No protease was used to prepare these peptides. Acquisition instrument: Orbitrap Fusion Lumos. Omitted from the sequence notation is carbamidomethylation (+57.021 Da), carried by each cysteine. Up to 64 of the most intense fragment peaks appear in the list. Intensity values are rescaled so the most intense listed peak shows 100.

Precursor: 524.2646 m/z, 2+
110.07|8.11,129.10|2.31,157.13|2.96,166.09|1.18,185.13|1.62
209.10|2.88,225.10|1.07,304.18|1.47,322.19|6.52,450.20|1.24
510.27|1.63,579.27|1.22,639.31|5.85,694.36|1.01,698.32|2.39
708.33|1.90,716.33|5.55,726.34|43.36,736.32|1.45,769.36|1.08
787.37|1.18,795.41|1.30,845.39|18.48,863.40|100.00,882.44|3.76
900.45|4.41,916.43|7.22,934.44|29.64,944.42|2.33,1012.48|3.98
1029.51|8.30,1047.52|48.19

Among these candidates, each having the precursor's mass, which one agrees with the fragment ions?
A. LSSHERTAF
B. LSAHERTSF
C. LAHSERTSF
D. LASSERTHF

The answer is C. b and y ion matches: 3 for A, 7 for B, 11 for C and 5 for D.

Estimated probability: 99%
Marked peaks: {"H immonium": 110.07, "a2": 157.13, "y1": 166.09, "b2": 185.13, "internal AH": 209.10, "internal HS": 225.10, "b3-H2O": 304.18, "b3": 322.19, "y4": 510.27, "y5": 639.31, "b6": 694.36, "y6-H2O": 708.33, "y6": 726.34, "b7": 795.41, "y7-H2O": 845.39, "y7": 863.40, "b8": 882.44, "y8-H2O": 916.43, "y8": 934.44, "parent": 1047.52}